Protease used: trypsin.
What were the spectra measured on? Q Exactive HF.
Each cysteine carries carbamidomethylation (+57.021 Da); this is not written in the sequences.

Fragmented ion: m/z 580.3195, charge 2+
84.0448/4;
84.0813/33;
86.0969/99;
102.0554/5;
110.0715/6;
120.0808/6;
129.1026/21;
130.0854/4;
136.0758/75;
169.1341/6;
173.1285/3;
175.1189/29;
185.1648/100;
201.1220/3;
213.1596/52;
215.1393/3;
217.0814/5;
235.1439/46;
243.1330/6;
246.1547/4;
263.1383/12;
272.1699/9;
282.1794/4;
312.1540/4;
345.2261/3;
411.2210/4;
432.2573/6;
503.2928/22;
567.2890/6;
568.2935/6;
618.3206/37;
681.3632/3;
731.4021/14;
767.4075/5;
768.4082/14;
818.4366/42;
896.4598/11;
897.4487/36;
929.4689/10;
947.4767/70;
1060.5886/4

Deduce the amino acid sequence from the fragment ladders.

Charge 2+ and m/z 580.3195 put the neutral mass of the precursor at 1158.624 Da.

y ladder, read from the C-terminal end, beginning with water plus a proton (19.018):
y1 175.1189: +156.1011 = R
y2 246.1547: +71.0358 = A
y3 345.2261: +99.0714 = V
y4 432.2573: +87.0312 = S
y5 503.2928: +71.0355 = A
y6 618.3206: +115.0278 = D
y7 731.4021: +113.0815 = L/I
y8 818.4366: +87.0345 = S
y9 947.4767: +129.0401 = E
MH+ - last y ion: 212.16 = possibly L/I + V (order not shown)

Result: <212.16>ESLDASVAR, incomplete where a mass is shown. L is written for L/I.

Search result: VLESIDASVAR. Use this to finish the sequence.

212.16 Da is VL, whose residues add up to 212.152.
Total: 1158.624 Da calculated, 1158.624 Da from the precursor.

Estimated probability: 99%
Peak labels: 175.1189 y1+ | 246.1547 y2+ | 345.2261 y3+ | 432.2573 y4+ | 503.2928 y5+ | 618.3206 y6+ | 731.4021 y7+ | 818.4366 y8+ | 947.4767 y9+ | 213.1596 b2+ | 929.4689 y9-H2O+ | 411.2210 b4-H2O+ | 185.1648 a2+ | 173.1285 SI-CO internal | 201.1220 SI internal | 215.1393 LE-CO internal | 217.0814 ES internal | 243.1330 LE internal | 84.0448 immonium E-H2O | 86.0969 immonium L/I | 102.0554 immonium E